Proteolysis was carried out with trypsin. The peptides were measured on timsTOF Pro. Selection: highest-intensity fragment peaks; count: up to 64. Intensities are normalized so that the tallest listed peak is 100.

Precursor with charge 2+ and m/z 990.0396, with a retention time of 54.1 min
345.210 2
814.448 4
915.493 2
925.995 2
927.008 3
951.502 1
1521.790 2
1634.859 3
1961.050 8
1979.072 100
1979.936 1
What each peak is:
- y3, 345.21
- y7, 814.45
- y8, 951.50
- y16(2+), 926.00
- b8, 915.49
- b13, 1521.79
- b14, 1634.86
- p, 1979.07
Call: KPVVFTNEIHPVC[Carbamidomethyl]LPTK
How sure: 0.90
Competing matches: none found
Modified residues: carbamidomethylation on C13
Precursor mass error: -3.2 ppm
Share of listed intensity explained: 91%
Bonds covered: 6 of 16
Protein: Prothrombin (f2, A0A6P6PRM9)
Location: 467-483
Measured neutral mass: 1978.065 Da